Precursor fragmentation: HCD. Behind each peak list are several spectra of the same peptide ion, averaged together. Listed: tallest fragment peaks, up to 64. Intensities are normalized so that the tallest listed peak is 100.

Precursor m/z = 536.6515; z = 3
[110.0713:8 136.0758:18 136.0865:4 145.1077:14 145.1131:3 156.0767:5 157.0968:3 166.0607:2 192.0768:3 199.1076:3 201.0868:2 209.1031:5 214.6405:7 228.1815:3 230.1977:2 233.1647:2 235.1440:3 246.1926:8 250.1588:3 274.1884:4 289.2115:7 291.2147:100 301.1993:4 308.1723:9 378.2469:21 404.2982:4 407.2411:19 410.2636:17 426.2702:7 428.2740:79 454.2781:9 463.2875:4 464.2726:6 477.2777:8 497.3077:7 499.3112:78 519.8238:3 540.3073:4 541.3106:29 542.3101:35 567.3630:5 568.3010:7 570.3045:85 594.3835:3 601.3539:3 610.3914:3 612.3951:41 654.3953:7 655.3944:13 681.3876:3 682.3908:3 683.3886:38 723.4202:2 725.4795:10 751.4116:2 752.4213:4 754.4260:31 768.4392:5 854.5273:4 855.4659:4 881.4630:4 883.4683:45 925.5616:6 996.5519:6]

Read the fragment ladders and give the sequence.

The precursor has m/z 536.6515 and charge 3+, which gives a neutral mass of 1606.933 Da.

y ladder from the C-terminus, baseline water + proton = 19.018:
y1 291.2147: +272.1969 = K(+144.10)
y2 428.2740: +137.0593 = H
y3 499.3112: +71.0372 = A
y4 612.3951: +113.0839 = L/I
y5 725.4795: +113.0844 = L/I
y6 854.5273: +129.0478 = E
y7 925.5616: +71.0343 = A
Gap from the last y ion to MH+: 682.38 = an unassigned stretch

Series: b; read from: N-terminus; start: a proton (1.007):
b1 308.1723: +307.1650 = Y with the terminal +144.10
b2 407.2411: +99.0688 = V
b3 570.3045: +163.0634 = Y
b4 683.3886: +113.0841 = L/I
b5 754.4260: +71.0374 = A
b6 883.4683: +129.0423 = E
b7 996.5519: +113.0836 = L/I

The spectrum matches (itraq4)-YVYIAELLAHK(itraq4), whose calculated mass is 1606.933 Da. Caveat: nothing in these steps tells L from I.

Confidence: secure
Assignments: immonium H at 110.07, immonium Y at 136.08, tag ion at 145.11, internal-AE at 201.09, internal-AH at 209.10, y2++ at 214.64, y3++ at 250.16, y1-NH3 at 274.19, y1 at 291.21, b1 at 308.17, b2 at 407.24, y2-H2O at 410.26, y2 at 428.27, y7-H2O++ at 454.28, y7++ at 463.29, y3 at 499.31, y8++ at 519.82, a3 at 542.31, b3 at 570.30, y4-H2O at 594.38, y9++ at 601.35, y4 at 612.40, a4 at 655.39, b4 at 683.39, y5 at 725.48, b5 at 754.43, y6 at 854.53, a6 at 855.47, b6 at 883.47, y7 at 925.56, b7 at 996.55